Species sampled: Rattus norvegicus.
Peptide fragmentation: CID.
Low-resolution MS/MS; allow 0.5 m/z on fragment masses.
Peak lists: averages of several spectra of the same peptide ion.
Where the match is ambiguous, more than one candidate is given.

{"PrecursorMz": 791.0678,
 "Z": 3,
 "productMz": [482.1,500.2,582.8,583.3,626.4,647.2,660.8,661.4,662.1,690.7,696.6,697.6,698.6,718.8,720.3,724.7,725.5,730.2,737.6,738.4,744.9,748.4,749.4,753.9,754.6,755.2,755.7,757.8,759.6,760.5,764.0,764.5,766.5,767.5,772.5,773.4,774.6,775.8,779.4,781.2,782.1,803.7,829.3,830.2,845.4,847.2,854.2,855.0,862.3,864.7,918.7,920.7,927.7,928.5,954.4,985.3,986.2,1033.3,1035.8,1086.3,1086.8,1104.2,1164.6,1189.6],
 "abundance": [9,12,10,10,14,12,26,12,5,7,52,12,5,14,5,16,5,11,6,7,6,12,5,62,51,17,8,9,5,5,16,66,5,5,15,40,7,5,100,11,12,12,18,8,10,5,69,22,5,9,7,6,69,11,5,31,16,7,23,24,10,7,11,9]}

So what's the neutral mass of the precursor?
The m/z less the proton mass (1.00728), all multiplied by 3, is 2370.182 Da.

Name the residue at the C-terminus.
Lysine (K).

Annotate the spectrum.
626.4 -> y6, 954.4 -> y9, 1164.6 -> y11, 582.8 -> y11^2, 660.8 -> y12^2, 696.6 -> y13^2, 753.9 -> y14^2, 803.7 -> y15^2, 854.2 -> y16^2, 927.7 -> y17^2, 985.3 -> y18^2, 1035.8 -> y19^2, 1086.3 -> y20^2, 724.7 -> y20^3, 766.5 -> b7, 744.9 -> y14-H2O^2, 500.2 -> b5-H2O, 647.2 -> b6-H2O, 748.4 -> b7-H2O or y21^3

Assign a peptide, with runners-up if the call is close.
- EATTDFTVDARPLTQVGGDHIK	near certain

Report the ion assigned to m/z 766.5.
The annotation at m/z 766.5 is b7, which stands for the first 7 residues (EATTDFT), charge 1+.

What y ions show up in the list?
y6, y9, y11, y12, y13, y14, y15, y16, y17, y18, y19 and y20.